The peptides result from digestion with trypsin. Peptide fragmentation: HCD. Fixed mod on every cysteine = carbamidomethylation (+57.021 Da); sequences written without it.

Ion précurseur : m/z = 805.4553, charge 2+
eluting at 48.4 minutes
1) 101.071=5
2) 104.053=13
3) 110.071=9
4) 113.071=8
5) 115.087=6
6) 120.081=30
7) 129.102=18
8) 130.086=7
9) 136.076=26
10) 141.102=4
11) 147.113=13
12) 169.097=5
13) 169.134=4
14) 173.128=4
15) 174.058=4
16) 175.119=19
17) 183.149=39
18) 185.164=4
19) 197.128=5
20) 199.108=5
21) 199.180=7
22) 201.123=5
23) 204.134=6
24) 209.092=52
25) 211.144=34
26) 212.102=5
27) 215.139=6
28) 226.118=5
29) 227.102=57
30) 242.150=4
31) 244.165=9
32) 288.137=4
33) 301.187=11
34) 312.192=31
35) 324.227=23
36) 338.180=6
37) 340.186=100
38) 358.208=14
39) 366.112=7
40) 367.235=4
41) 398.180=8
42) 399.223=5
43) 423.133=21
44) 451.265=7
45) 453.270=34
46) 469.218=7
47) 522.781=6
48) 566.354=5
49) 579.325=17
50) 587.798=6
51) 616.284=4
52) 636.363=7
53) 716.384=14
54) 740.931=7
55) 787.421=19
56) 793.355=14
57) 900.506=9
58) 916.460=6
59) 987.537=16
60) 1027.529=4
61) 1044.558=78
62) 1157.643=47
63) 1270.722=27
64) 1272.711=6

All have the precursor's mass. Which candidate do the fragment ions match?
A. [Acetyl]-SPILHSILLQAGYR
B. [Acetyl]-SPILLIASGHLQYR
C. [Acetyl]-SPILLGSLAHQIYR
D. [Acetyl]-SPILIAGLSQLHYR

C fits best.

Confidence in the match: 99%
Labelled peaks: 175.119 y(1) +R; 338.180 y(2) +Y; 451.265 y(3) +I; 579.325 y(4) +Q; 716.384 y(5) +H; 787.421 y(6) +A; 900.506 y(7) +L; 987.537 y(8) +S; 1044.558 y(9) +G; 522.781 y(9)++; 1157.643 y(10) +L; 1270.722 y(11) +L; 740.931 y(13)++ +PI; 227.102 b(2) +[Acetyl]-SP; 340.186 b(3) +I; 453.270 b(4) +L; 566.354 b(5) +L; 1027.529 y(9)-NH3; 209.092 b(2)-H2O; 199.108 a(2); 312.192 a(3); 173.128 int(SL-CO); 183.149 int(PI-CO); 201.123 int(SL); 211.144 int(PI); 242.150 int(QI); 324.227 int(PIL); 101.071 imm. Q; 110.071 imm. H; 136.076 imm. Y